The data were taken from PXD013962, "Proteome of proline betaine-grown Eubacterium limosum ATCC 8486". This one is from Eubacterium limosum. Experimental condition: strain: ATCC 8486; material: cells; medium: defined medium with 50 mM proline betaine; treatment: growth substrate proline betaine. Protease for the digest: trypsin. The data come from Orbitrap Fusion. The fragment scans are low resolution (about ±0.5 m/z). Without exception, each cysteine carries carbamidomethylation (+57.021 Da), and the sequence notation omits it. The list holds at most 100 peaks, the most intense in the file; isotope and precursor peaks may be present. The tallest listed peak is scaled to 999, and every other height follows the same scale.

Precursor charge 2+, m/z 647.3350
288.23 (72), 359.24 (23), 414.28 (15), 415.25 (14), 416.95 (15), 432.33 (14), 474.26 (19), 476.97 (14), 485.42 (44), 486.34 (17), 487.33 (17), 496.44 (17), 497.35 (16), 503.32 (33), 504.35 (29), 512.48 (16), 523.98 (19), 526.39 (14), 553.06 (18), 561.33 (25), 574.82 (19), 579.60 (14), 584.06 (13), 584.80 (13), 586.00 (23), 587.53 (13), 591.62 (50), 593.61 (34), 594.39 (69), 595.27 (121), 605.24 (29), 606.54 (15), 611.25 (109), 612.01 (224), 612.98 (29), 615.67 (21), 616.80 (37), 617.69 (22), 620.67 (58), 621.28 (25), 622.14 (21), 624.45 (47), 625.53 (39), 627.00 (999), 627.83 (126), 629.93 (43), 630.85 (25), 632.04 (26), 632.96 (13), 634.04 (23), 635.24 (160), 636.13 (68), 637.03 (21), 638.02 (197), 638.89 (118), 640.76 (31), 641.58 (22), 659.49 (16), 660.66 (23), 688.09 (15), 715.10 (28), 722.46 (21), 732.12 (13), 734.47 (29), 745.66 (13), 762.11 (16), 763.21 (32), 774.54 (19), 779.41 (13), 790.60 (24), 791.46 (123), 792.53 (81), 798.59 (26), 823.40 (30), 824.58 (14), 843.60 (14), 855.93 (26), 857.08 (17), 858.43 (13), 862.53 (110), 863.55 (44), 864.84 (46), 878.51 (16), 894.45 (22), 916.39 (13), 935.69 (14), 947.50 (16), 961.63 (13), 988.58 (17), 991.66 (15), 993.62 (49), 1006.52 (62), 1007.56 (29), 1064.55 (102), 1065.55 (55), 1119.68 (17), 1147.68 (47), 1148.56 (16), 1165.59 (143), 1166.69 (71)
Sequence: KTAMAGVMSEIR (99%)
Modifications: none; Elemental formula: C53H96N16O17S2; Calculated mass: 1292.6581 Da; Precursor error: -2.0 ppm; Bonds covered: 9 of 11; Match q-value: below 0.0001; Protein match: Small ribosomal subunit protein bS21 (rpsU, A0A0U3GC77); Position in protein: 22-33; Observed mass: 1292.655 Da; Stretches of unproven order: S9-E10, I11-R12
Annotated peaks: 288.23 [y_2] | 485.42 [b_5-H2O] | 503.32 [b_5] | 504.35 [y_4] | 635.24 [y_5] | 636.13 [y_5 isotope] | 734.47 [y_6] | 791.46 [y_7] | 792.53 [y_7 isotope] | 862.53 [y_8] | 863.55 [y_8 isotope] | 993.62 [y_9] | 1006.52 [b_10] | 1007.56 [b_10 isotope] | 1064.55 [y_10] | 1065.55 [y_10 isotope] | 1147.68 [y_11-H2O] | 1165.59 [y_11] | 1166.69 [y_11 isotope]